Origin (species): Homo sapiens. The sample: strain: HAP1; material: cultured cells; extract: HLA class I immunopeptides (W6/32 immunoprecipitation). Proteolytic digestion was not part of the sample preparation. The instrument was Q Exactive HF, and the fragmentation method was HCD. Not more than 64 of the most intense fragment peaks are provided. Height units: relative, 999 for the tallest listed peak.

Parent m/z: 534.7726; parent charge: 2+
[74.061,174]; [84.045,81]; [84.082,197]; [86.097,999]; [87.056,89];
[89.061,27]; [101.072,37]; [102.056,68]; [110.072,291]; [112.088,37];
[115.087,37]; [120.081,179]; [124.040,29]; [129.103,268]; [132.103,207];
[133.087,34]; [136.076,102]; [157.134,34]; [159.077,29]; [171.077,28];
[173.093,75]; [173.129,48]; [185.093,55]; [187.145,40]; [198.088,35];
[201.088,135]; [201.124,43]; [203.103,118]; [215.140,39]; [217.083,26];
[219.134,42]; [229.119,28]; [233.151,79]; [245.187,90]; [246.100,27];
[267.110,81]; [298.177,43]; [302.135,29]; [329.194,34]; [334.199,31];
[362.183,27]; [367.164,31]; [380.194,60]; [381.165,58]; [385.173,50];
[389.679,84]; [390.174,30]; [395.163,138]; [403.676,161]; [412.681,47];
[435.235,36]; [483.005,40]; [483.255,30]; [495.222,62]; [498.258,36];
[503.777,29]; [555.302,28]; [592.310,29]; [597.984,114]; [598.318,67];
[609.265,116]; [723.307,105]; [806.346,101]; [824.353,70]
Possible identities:
1. HEIDNNTLL (confidence 99%)
PTMs: none
Mass error: +5.5 ppm
Species: Homo sapiens
Matched peaks: Imm-T at 74.061, Imm-E-H2O at 84.045, Imm-L/I at 86.097, Imm-N at 87.056, Imm-E at 102.056, Imm-H at 110.072, y1 at 132.103, internal TL-CO at 187.145, internal ID-CO at 201.124, internal TL at 215.140, internal ID at 229.119, y2 at 245.187, b2 at 267.110, b3-H2O at 362.183, b3 at 380.194, b7-H2O++ at 403.676, b7++ at 412.681, b4 at 495.222, b5 at 609.265, b6 at 723.307, b7-H2O at 806.346, b7 at 824.353